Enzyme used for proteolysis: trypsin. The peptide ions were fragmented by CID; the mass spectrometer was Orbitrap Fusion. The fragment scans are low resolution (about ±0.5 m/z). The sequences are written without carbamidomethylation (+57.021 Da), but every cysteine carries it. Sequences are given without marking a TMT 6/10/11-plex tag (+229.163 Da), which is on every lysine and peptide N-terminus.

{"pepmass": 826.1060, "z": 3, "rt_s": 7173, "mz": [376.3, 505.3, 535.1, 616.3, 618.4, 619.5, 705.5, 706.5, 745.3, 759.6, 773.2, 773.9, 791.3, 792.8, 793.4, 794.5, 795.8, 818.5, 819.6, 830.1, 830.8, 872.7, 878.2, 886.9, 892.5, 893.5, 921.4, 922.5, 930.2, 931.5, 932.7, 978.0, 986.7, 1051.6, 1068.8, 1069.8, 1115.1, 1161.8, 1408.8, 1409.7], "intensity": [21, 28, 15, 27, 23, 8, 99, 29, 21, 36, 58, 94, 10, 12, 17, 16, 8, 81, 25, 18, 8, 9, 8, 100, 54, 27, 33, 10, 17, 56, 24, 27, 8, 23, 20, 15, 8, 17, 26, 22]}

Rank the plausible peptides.
ATVDEFPCCVHLISLEK
Conf.: secure
Not ruled out: none

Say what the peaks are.
b13++: 886.9
y4: 705.5
y5: 818.5
b11++: 773.2
y6 or y13++: 931.5
b6: 892.5
y4 iso1: 706.5
y2: 505.3
b6 iso1: 893.5
b4: 616.3
y5 iso1: 819.6
y3: 618.4
y1: 376.3
b5: 745.3
y7: 1068.8
b12++: 830.1
b14++: 930.2
y7++: 535.1
y7 iso1: 1069.8
y11++: 792.8
b15++: 986.7
y3 iso1: 619.5
b13-NH3++: 878.2